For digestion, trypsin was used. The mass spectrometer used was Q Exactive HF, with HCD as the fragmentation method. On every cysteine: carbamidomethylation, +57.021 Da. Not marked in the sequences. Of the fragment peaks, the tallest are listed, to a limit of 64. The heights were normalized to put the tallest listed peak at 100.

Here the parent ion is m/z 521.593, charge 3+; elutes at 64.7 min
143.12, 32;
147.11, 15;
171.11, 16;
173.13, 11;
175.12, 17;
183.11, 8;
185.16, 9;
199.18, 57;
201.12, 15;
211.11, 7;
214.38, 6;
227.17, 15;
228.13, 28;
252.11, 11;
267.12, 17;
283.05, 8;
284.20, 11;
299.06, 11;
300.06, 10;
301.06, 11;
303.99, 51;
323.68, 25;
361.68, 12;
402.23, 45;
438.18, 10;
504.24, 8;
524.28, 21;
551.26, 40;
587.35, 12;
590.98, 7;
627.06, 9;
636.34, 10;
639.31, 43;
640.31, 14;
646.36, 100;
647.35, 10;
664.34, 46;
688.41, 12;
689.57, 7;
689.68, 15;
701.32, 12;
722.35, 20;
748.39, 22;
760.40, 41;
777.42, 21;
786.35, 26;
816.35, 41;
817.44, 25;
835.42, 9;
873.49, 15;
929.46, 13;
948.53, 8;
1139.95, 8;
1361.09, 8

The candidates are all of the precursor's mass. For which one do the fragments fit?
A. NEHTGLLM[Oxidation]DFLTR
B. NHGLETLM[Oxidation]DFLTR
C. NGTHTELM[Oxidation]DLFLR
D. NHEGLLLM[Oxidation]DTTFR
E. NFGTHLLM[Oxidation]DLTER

The answer is NHEGLLLM[Oxidation]DTTFR, option D.

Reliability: firm
Fragment ions:
- 175.12: y1
- 252.11: b2
- 284.20: int(GLL)
- 438.18: b4
- 524.28: y4
- 551.26: b5
- 639.31: y5
- 664.34: b6
- 722.35: y6-CH4SO
- 760.40: b7-NH3
- 777.42: b7
- 786.35: y6